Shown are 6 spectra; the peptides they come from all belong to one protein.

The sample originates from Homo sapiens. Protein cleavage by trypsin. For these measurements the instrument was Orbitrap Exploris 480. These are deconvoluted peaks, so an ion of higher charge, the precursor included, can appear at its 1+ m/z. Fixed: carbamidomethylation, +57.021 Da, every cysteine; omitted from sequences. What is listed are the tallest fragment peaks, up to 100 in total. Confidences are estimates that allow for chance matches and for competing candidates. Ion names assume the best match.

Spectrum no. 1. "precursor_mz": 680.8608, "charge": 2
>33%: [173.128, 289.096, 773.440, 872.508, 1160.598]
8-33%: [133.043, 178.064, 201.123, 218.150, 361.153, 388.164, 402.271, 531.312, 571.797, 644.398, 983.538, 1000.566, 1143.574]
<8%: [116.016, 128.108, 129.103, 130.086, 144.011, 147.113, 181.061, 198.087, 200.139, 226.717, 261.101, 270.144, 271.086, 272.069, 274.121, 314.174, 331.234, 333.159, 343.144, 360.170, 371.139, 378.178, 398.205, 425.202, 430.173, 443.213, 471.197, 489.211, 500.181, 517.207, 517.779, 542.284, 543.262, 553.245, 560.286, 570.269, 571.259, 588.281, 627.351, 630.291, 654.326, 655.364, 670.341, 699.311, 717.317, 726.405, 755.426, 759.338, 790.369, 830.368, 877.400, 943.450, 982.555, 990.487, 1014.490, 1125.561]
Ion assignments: 1160.598 is y10, 872.508 is y8, 173.128 is a2, 773.440 is y7, 289.096 is int(CQ), 1000.566 is y9, 133.043 is imm C(cam), 1143.574 is b10, 201.123 is b2, 644.398 is y6, 531.312 is y5, 361.153 is b3, 218.150 is y2, 983.538 is y9-NH3, 571.797 is y10-H2O 2+, 388.164 is int(CQV), 402.271 is y4, 1125.561 is b10-H2O, 147.113 is y1, 331.234 is y3, 982.555 is y9-H2O, 489.211 is b4, 755.426 is y7-H2O, 588.281 is b5, 517.207 is int(CQVE), 443.213 is int(EIEA), 130.086 is y1-NH3, 129.103 is y1-H2O, 343.144 is b3-H2O, 200.139 is y2-H2O, 560.286 is a5, 333.159 is a3, 261.101 is int(CQ-CO), 571.259 is b5-NH3, 471.197 is b4-H2O, 570.269 is b5-H2O, 717.317 is b6, 274.121 is int(IC), 699.311 is b6-H2O
First choice: SICQVEIEALAK
Match probability: 0.99

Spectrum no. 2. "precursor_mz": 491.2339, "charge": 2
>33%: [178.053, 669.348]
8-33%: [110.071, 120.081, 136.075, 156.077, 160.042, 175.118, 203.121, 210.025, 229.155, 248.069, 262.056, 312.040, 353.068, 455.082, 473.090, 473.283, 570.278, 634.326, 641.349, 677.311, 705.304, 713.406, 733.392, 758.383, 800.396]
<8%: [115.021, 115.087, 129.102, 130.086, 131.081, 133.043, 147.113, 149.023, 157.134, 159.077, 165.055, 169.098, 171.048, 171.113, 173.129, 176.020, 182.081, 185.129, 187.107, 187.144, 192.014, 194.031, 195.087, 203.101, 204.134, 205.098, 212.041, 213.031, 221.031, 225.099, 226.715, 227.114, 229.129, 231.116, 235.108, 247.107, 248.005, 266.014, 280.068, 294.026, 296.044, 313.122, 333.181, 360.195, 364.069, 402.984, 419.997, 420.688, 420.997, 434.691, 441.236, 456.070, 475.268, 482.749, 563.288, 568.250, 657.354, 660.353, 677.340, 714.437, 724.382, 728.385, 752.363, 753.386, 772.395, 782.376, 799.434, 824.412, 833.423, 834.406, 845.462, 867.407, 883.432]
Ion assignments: 669.348 is b5, 570.278 is b4, 110.071 is imm H, 120.081 is imm F, 136.075 is imm Y, 641.349 is a5, 800.396 is b6, 182.081 is y1, 313.122 is y2, 782.376 is b6-H2O, 772.395 is a6, 441.236 is b3
First choice: FRHEVMY
Match probability: 0.95

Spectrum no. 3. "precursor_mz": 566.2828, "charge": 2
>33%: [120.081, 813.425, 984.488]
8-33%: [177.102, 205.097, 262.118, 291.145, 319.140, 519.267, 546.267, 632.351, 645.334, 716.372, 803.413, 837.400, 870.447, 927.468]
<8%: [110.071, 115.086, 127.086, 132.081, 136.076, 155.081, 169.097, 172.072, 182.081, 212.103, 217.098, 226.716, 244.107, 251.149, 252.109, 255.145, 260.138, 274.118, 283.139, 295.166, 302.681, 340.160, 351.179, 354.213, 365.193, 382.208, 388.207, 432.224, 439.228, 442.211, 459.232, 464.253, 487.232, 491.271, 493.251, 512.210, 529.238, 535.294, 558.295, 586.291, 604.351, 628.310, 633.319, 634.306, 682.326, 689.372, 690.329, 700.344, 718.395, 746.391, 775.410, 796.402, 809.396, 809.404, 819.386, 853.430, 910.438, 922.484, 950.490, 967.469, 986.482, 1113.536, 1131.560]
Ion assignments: 120.081 is imm F, 813.425 is y7, 984.488 is y10, 927.468 is y9, 205.097 is b2, 546.267 is y4, 870.447 is y8, 177.102 is a2, 632.351 is int(PAVNHL), 837.400 is b9, 645.334 is y5, 262.118 is b3, 716.372 is y6, 319.140 is b4, 291.145 is a4, 519.267 is int(PAVNH), 432.224 is y3, 365.193 is int(NHL), 252.109 is int(NH), 110.071 is imm H, 922.484 is a10, 182.081 is y1, 1131.560 is p, 295.166 is y2, 967.469 is y10-NH3, 351.179 is int(VNH), 796.402 is y7-NH3, 819.386 is b9-H2O, 529.238 is y4-NH3, 700.344 is b8, 487.232 is b6, 459.232 is a6, 251.149 is int(HL), 382.208 is int(PAVN), 809.404 is a9, 136.076 is imm Y, 910.438 is y9-NH3, 283.139 is int(GGPA), 212.103 is int(GGP), 682.326 is b8-H2O, 169.097 is int(PA), 155.081 is int(GP), 172.072 is int(GGG), 628.310 is y5-NH3, 950.490 is b10, 127.086 is int(GP-CO), 244.107 is b3-H2O
First choice: FGGGPAVNHLY
Match probability: 0.99

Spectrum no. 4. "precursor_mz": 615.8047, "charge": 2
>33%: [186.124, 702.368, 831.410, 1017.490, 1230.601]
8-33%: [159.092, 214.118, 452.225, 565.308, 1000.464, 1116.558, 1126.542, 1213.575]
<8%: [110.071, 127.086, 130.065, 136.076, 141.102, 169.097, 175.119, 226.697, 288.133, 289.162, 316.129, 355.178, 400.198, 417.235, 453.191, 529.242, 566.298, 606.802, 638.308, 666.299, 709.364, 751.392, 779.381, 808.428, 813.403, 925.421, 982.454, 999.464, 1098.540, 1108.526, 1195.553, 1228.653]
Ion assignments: 1017.490 is y7, 1230.601 is p, 702.368 is y5, 186.124 is a2, 831.410 is y6, 214.118 is b2, 159.092 is imm W, 1000.464 is y7-NH3, 565.308 is y4, 1116.558 is y8, 452.225 is y3, 400.198 is b3, 175.119 is y1, 316.129 is int(WE), 779.381 is b6, 289.162 is y2, 666.299 is b5, 529.242 is b4, 110.071 is imm H, 453.191 is int(WEH), 606.802 is p-H2O 2+, 638.308 is a5, 925.421 is b7-NH3, 136.076 is imm Y, 813.403 is y6-H2O, 1098.540 is y8-H2O, 288.133 is int(WE-CO), 751.392 is a6
First choice: NVWEHLYNR
Match probability: 0.99

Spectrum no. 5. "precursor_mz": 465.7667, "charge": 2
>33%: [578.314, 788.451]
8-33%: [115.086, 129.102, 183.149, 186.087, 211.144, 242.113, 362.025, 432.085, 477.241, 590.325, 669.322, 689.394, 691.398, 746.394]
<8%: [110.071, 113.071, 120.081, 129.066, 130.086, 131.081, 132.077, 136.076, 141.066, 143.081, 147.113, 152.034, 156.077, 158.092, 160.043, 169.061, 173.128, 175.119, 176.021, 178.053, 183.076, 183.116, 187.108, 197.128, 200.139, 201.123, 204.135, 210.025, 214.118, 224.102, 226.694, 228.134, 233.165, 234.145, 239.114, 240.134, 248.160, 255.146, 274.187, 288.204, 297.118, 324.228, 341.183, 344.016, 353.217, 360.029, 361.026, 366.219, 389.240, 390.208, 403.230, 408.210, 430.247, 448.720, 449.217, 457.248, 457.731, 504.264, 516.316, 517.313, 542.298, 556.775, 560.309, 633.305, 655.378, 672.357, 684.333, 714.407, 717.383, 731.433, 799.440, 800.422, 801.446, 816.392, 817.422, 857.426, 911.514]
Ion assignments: 788.451 is y8, 578.314 is y6, 691.398 is y7, 115.086 is a2, 129.102 is y1-H2O, 143.081 is b2, 147.113 is y1, 130.086 is y1-NH3, 240.134 is b3, 234.145 is y2, 408.210 is y4, 324.228 is int(PLL), 353.217 is b4, 560.309 is y6-H2O, 430.247 is y9 2+
First choice: AAPLLGSSSK
Match probability: 0.99

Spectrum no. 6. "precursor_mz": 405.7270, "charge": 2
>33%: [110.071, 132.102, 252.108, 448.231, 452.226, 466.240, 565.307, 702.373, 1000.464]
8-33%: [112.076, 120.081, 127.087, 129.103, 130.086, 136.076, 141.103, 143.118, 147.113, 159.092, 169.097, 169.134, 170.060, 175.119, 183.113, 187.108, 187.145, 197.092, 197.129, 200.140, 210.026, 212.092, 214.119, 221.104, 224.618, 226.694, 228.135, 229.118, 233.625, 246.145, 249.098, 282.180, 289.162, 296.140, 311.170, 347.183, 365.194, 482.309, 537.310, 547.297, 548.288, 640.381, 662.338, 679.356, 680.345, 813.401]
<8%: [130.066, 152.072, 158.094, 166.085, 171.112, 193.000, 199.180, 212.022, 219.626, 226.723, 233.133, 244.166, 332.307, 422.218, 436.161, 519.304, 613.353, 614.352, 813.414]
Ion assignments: 448.231 is b4-H2O, 466.240 is b4, 565.307 is b5, 110.071 is imm H, 132.102 is y1, 252.108 is b2, 679.356 is b6, 547.297 is b5-H2O, 229.118 is y2-NH3, 365.194 is b3, 224.618 is b4-H2O 2+, 246.145 is y2, 228.135 is y2-H2O, 347.183 is b3-H2O, 233.625 is b4 2+, 548.288 is b5-NH3, 214.119 is int(VN), 662.338 is b6-NH3
First choice: HNLTVNL
Match probability: 0.95

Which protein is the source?
Ubiquitin carboxyl-terminal hydrolase 20 (USP20, Q9Y2K6).

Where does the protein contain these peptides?
HNLTVNL (70-76), AAPLLGSSSK (97-106), FRHEVMY (589-595), NVWEHLYNR (759-767), FGGGPAVNHLY (768-778), SICQVEIEALAK (781-792).

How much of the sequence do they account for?
That is 56 of 914 residues, so 6%.